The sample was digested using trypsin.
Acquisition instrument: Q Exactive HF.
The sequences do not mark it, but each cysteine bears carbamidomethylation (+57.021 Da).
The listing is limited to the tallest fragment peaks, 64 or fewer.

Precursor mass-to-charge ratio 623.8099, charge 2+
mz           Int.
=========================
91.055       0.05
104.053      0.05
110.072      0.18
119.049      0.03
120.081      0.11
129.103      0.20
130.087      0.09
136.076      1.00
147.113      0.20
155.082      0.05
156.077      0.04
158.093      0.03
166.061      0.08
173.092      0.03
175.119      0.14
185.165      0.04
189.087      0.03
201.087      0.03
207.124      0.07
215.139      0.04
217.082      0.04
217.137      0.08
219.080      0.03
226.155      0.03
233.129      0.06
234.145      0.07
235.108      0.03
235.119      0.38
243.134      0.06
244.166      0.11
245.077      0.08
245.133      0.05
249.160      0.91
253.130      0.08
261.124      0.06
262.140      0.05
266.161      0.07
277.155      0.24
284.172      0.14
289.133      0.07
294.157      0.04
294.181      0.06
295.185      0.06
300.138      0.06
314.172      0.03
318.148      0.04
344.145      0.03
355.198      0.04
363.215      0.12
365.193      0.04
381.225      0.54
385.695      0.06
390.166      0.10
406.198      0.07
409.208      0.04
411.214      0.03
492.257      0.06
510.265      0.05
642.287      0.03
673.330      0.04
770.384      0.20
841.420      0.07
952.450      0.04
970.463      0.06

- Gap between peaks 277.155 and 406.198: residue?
  A difference of 129.043 is observed; it matches glutamate (E), residue mass 129.043.

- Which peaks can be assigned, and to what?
  147.113: y1, 284.172: y2, 381.225: y3, 510.265: y4, 673.330: y5, 770.384: y6, 385.695: y6^2, 841.420: y7, 970.463: y8, 277.155: b2, 406.198: b3, 129.103: y1-18, 130.087: y1-17, 266.161: y2-18, 363.215: y3-18, 492.257: y4-18, 952.450: y8-18, 249.160: a2, 173.092: EA-28 internal, 201.087: EA internal, 207.124: PH-28 internal, 215.139: IE-28 internal, 233.129: PY-28 internal, 235.119: PH internal, 243.134: IE internal, 261.124: PY internal, 314.172: IEA internal, 390.166: PYE internal, 110.072: imm H, 136.076: imm Y

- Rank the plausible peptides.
  YIEAPYEPHK
ID confidence: very high

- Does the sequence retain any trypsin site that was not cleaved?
  No, none.

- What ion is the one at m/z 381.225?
  The ion at m/z 381.225 is y3, corresponding to the last 3 residues (PHK), charge 1+.

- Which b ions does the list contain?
  b2 and b3.